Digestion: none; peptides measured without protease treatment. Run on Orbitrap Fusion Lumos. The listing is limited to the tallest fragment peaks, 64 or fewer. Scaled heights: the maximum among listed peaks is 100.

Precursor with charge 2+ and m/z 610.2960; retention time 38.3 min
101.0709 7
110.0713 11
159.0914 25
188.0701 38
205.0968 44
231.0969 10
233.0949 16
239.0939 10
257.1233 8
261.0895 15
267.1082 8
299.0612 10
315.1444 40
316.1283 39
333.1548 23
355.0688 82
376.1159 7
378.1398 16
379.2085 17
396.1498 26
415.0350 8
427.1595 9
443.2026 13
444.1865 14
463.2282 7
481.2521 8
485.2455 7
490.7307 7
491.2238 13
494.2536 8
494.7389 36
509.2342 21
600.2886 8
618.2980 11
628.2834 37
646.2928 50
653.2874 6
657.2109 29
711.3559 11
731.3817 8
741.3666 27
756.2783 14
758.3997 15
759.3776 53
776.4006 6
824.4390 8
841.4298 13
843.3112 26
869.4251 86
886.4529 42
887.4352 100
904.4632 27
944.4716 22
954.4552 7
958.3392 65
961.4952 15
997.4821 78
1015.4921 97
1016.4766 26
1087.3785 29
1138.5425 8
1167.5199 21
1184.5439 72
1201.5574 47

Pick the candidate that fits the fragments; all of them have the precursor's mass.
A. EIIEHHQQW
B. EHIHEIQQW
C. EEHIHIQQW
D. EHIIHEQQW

C (EEHIHIQQW). How many b and y ions does each candidate match? 5 for A, 7 for B, 12 for C and 6 for D.

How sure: 0.99
Matched peaks: 101.0709 is immonium Q | 110.0713 is immonium H | 159.0914 is immonium W | 205.0968 is y1 | 231.0969 is a2 | 257.1233 is int. QQ | 267.1082 is int. EH | 315.1444 is y2-H2O | 316.1283 is y2-NH3 | 333.1548 is y2 | 378.1398 is b3-H2O | 379.2085 is int. HIQ | 396.1498 is b3 | 443.2026 is y3-H2O | 444.1865 is y3-NH3 | 481.2521 is y7++ | 491.2238 is b4-H2O | 509.2342 is b4 | 618.2980 is a5 | 628.2834 is b5-H2O | 646.2928 is b5 | 711.3559 is y5 | 731.3817 is a6 | 741.3666 is b6-H2O | 759.3776 is b6 | 824.4390 is y6 | 869.4251 is b7-H2O | 887.4352 is b7 | 944.4716 is y7-NH3 | 961.4952 is y7 | 997.4821 is b8-H2O | 1015.4921 is b8